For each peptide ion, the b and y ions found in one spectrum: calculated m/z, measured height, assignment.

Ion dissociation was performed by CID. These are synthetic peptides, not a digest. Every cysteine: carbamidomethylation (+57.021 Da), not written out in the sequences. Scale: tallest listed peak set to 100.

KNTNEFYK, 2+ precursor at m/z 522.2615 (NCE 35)
147.113	1	y1
243.145	2	b2
293.647	1	y4(2+)
294.143	1	b5(2+)
310.176	9	y2
344.193	1	b3
350.669	1	y5(2+)
367.677	1	b6(2+)
401.193	1	y6(2+)
449.209	5	b7(2+)
457.245	17	y3
458.214	7	y7(2+)
458.236	7	b4
586.287	3	y4
587.278	8	b5
700.330	7	y5
734.347	8	b6
801.378	27	y6
897.410	24	b7
915.421	100	y7

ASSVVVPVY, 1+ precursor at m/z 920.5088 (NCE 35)
281.150	1	y2
345.177	2	b4
378.202	36	y3
444.245	15	b5
477.271	15	y4
543.314	100	b6
576.339	3	y5
640.366	9	b7
675.408	1	y6
739.435	39	b8
762.440	2	y7
849.472	1	y8

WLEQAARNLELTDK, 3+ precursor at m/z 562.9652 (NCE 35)
182.097	1	y3(2+)
238.639	1	y4(2+)
262.140	3	y2
300.171	24	b2
303.161	1	y5(2+)
359.703	2	y6(2+)
363.187	6	y3
428.227	6	b7(2+)
429.213	8	b3
476.271	30	y4
485.249	6	b8(2+)
494.775	7	y8(2+)
530.293	21	y9(2+)
541.791	21	b9(2+)
557.272	15	b4
565.812	12	y10(2+)
605.314	34	y5
606.312	18	b10(2+)
628.309	3	b5
629.841	67	y11(2+)
662.854	3	b11(2+)
699.346	4	b6
713.378	3	b12(2+)
718.398	5	y6
750.904	100	y13(2+)
770.891	5	b13(2+)
832.441	12	y7
855.447	1	b7
969.490	1	b8
988.542	1	y8
1059.579	1	y9
1082.574	1	b9
1130.616	1	y10
1211.617	1	b10
1324.701	1	b11

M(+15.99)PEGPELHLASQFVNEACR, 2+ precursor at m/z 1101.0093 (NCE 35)
335.150	9	y2
374.138	7	b3
406.187	17	y3
431.159	3	b4
528.212	2	b5
535.229	15	y4
546.263	3	b10(2+)
555.753	2	y9(2+)
589.779	2	b11(2+)
591.272	2	y10(2+)
649.272	49	y5
657.255	14	b6
716.344	16	y12(2+)
727.343	2	b13(2+)
748.341	30	y6
770.339	16	b7
837.407	10	y14(2+)
885.933	7	y15(2+)
895.409	49	y7
898.420	21	b16(2+)
907.398	23	b8
1020.482	40	b9
1023.468	31	y8
1027.492	68	y18(2+)
1091.519	20	b10
1110.500	57	y9
1178.551	6	b11
1181.537	100	y10
1294.621	67	y11
1306.610	13	b12
1431.680	53	y12
1453.678	5	b13
1544.764	20	y13
1552.746	10	b14
1666.789	1	b15
1673.806	2	y14
1770.859	4	y15
1795.832	1	b16
1827.881	10	y16
1956.923	1	y17

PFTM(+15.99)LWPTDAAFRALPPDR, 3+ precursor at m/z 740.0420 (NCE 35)
242.629	1	y4(2+)
245.128	3	b2
290.146	1	y2
299.171	1	y5(2+)
346.176	3	b3
387.199	1	y3
484.251	5	y4
486.275	2	y8(2+)
493.212	6	b4
557.312	1	y10(2+)
597.336	1	y5
606.296	11	b5
665.349	5	y12(2+)
668.373	2	y6
713.875	100	y13(2+)
792.375	29	b6
806.915	66	y14(2+)
811.395	1	b14(2+)
863.457	27	y15(2+)
889.428	1	b7
916.464	2	b16(2+)
936.975	17	y16(2+)
971.542	2	y8
987.499	36	y17(2+)
990.475	2	b8
1022.503	6	b18(2+)
1042.579	1	y9
1061.033	2	y18(2+)
1105.502	3	b9
1113.616	1	y10
1176.539	1	b10
1228.643	1	y11
1247.577	1	b11
1734.867	1	b15